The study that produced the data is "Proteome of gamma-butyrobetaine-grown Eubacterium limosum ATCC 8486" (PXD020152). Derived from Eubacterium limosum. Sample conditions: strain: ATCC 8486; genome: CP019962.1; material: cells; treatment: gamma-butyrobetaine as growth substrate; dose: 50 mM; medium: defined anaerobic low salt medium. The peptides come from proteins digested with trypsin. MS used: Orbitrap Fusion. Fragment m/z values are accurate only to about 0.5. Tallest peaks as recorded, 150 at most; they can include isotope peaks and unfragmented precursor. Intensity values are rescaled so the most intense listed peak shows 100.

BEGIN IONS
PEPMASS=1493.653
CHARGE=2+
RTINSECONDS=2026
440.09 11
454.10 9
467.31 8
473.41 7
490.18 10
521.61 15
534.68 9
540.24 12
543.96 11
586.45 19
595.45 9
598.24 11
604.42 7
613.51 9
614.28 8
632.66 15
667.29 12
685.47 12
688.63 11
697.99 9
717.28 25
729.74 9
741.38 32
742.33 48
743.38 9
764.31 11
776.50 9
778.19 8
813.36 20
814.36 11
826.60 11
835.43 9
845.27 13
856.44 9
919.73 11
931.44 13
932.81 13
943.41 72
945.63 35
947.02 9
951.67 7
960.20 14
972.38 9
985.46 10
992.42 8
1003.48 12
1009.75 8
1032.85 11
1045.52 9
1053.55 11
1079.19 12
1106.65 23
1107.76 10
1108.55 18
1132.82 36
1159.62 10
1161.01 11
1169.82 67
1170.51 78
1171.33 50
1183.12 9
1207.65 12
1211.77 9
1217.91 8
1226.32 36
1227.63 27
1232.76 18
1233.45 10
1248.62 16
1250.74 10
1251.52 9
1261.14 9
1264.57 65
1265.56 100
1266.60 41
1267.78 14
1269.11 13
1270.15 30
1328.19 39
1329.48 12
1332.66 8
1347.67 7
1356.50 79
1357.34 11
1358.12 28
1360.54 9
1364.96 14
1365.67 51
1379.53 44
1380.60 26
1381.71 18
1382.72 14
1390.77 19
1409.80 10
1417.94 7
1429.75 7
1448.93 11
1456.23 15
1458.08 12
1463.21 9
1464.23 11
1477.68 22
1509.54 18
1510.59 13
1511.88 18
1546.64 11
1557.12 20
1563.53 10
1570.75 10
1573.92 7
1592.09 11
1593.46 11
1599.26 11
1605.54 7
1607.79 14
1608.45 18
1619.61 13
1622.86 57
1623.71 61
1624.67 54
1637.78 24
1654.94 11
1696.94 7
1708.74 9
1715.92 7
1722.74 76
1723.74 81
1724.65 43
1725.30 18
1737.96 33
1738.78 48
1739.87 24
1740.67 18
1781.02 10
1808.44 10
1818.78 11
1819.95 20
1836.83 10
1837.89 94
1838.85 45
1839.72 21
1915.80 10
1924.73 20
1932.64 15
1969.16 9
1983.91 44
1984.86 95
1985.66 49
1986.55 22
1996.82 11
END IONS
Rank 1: FEGNSIPVSAFVDN(deam)EDGTYMAGSSAYEK [0.45]
Observed mass: 2985.291 Da
Peak annotations: 741.38 (y7+); 943.41 (y9+); 1106.65 (y10+); 1207.65 (y11+); 1264.57 (y12+); 1379.53 (y13+); 1623.71 (y15+); 1738.78 (y16+); 1837.89 (y17+); 1984.86 (y18+); 1270.15 (y24++); 931.44 (b9+); 1248.62 (b12+); 1607.79 (b15+); 1722.74 (b16+); 667.29 (y6-NH3+); 1605.54 (y15-H2O+); 985.46 (b10-NH3+); 1107.76 (y10+ iso1); 1380.60 (y13+ iso1); 1624.67 (y15+ iso1); 1723.74 (b16+ iso1); 1739.87 (y16+ iso1); 1838.85 (y17+ iso1)